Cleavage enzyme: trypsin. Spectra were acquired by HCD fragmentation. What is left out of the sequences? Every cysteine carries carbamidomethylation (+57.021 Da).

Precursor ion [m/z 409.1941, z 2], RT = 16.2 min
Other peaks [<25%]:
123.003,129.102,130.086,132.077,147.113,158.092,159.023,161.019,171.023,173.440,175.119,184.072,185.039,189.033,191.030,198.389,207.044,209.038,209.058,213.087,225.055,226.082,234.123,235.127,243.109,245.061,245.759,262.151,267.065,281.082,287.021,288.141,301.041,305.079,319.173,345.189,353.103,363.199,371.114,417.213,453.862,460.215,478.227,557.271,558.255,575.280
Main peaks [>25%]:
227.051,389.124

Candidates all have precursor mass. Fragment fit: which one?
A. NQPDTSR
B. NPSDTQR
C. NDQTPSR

Answer: A
How many b and y ions match? 7 for A, 1 for B and 2 for C.

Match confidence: confident, 99%
Explained peaks: y1-NH3 158.09, y1 175.12, b2-NH3 226.08, b2 243.11, y2 262.15, y5²⁺ 288.14, y3-H2O 345.19, y3 363.20, y4-H2O 460.22, y4 478.23, y5-H2O 557.27, y5-NH3 558.26, y5 575.28